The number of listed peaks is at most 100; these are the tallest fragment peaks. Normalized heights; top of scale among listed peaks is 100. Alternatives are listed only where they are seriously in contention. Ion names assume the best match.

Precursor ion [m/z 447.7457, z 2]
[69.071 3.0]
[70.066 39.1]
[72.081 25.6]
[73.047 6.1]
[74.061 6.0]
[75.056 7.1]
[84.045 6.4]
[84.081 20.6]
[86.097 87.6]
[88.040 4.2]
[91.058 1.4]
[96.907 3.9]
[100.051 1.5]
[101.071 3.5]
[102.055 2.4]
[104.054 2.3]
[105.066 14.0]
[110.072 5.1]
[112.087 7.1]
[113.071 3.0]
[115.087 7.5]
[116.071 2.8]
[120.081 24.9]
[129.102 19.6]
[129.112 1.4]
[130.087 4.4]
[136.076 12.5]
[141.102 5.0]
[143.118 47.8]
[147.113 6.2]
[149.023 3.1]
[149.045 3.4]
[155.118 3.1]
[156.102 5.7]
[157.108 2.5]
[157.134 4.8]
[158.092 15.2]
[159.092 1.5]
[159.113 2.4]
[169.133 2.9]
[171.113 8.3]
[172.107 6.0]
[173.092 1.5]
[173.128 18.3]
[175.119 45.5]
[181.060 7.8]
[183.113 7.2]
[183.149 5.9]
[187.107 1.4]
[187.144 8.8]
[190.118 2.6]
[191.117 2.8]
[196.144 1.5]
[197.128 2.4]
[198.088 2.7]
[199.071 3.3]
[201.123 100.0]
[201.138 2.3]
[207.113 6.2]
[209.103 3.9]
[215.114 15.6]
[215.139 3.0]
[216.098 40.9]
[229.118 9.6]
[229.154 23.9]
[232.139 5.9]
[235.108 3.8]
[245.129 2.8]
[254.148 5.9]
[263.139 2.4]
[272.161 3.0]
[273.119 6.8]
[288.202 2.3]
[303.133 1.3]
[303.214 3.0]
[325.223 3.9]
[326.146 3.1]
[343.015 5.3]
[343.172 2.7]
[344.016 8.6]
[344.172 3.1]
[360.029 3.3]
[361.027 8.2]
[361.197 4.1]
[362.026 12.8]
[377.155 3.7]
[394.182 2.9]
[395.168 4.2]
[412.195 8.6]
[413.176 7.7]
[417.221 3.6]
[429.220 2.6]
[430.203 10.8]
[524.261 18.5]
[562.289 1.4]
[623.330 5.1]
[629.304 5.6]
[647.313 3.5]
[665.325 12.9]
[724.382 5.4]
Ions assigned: 175.12 y1 +R, 361.20 y2 +W, 524.26 y3 +Y, 623.33 y4 +V, 724.38 y5 +T, 171.11 b2 +GI, 272.16 b3 +T, 157.11 y1-18, 158.09 y1-17, 344.17 y2-17, 254.15 b3-18, 143.12 a2, 72.08 imm V, 74.06 imm T, 86.10 imm L/I, 112.09 imm R-17, 129.11 imm R, 136.08 imm Y, 159.09 imm W
Proposed peptide: GITVYWR 0.90
Mods: none; Chemical formula: C43H63N11O10; Calculated mass: 893.4759 Da; Mass error: +1.0 ppm; Matched intensity: 32%; Precursor neutral mass: 893.477 Da

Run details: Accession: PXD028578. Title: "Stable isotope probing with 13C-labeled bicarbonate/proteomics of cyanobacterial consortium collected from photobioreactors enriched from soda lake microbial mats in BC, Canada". The material is from Phormidium sp. OSCR. Sample conditions: material: cell pellet; treatment: 13C-bicarbonate (2% 13C); setting: stirred photobioreactor, 16:8 h light:dark. Peptides were generated by digestion with trypsin. Acquisition details: instrument Q Exactive, fragmentation HCD.